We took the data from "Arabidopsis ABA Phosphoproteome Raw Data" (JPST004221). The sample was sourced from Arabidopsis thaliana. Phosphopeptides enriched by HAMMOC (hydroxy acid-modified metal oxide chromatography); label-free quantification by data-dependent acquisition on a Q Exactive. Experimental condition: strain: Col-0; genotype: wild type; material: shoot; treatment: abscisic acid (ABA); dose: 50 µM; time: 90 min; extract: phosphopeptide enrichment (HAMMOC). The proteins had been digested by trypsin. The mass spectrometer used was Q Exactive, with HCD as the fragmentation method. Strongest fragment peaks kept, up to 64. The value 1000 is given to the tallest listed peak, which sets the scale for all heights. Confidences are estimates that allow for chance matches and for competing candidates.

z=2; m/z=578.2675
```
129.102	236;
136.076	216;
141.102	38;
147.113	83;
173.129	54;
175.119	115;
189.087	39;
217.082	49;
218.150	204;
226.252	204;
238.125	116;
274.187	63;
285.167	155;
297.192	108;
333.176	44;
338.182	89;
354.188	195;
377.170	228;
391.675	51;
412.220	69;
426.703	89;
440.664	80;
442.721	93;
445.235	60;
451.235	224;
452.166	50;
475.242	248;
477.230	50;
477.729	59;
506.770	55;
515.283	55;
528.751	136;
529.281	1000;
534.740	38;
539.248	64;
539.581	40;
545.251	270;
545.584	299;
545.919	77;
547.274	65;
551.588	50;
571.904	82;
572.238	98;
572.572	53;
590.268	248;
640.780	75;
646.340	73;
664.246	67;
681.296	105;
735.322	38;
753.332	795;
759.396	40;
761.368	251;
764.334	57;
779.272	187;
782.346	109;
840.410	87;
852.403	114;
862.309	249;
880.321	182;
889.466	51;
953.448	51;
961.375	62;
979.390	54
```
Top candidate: S[Phospho]VKDVVDDAK (prob. 99%)
Modifications: phosphorylation on S1; Molecular formula: C45H79N12O21P; Precursor neutral mass: 1154.520 Da; Residues whose order the peaks leave open: S1-V2, V6-D7
Assigned peaks:
* 129.102 = y1-H2O
* 147.113 = y1
* 218.150 = y2
* 297.192 = b3-H3PO4
* 333.176 = y3
* 412.220 = b4-H3PO4
* 445.235 = y8^2
* 529.281 = prec-H3PO4^2
* 547.274 = y5
* 646.340 = y6
* 761.368 = y7
* 840.410 = b8-H3PO4
* 889.466 = y8